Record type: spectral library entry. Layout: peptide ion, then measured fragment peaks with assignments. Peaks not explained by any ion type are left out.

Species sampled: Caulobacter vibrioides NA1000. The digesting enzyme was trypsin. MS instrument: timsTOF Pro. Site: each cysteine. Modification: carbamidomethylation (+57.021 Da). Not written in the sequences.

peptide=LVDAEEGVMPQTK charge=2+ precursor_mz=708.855
213.161 [4] b2
316.116 [12] internal DAE
328.172 [8] internal VMP
328.186 [31] b3
376.219 [4] y3
415.180 [8] internal VDAE
445.158 [5] internal DAEE
473.271 [100] y4
500.270 [7] a5
528.275 [9] b5
604.313 [70] y5
657.308 [5] b6
686.333 [6] a7
686.351 [5] y6-17
703.391 [9] y6
714.329 [18] b7
760.407 [62] y7
813.403 [18] b8
871.433 [9] y8-18
889.446 [41] y8
944.440 [14] b9
1000.474 [10] y9-18
1018.493 [27] y9
1089.528 [15] y10
1187.547 [7] y11-17
1204.554 [53] y11
Assignment confidence: 99%

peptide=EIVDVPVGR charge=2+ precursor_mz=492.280
215.136 [5] a2
243.135 [2] b2
324.194 [3] b3-18
328.186 [4] internal IVD
331.208 [5] y3
410.250 [8] y4-18
411.239 [10] y4-17
428.262 [100] y4
439.215 [12] b4-18
457.231 [7] b4
527.330 [68] y5
624.339 [6] y6-18
642.357 [87] y6
741.424 [81] y7
Assignment confidence: 99%

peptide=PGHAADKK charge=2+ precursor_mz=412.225
292.141 [37] b3
315.165 [30] internal ADK
326.181 [15] y6-18^2
363.182 [77] b4
363.699 [21] y7^2
395.167 [52] internal HAAD
434.216 [21] b5
461.272 [20] y4
514.303 [16] y5-18
532.313 [100] y5
549.249 [85] b6
669.360 [40] y6
677.343 [51] b7
726.384 [56] y7
Assignment confidence: 99%

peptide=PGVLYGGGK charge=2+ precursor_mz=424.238
226.154 [2] a3
249.159 [3] internal LY-28
254.149 [18] b3
261.154 [15] y3
270.180 [6] internal GVL
277.157 [2] internal LY
278.113 [4] internal YGG
300.167 [1] y4-18
318.177 [58] y4
334.174 [1] internal LYG
335.134 [4] internal YGGG
339.239 [7] a4
367.234 [6] b4
391.198 [1] internal LYGG
464.210 [2] y5-17
481.240 [99] y5
594.324 [75] y6
693.392 [27] y7
750.414 [100] y8
847.464 [13] prec
Assignment confidence: 99%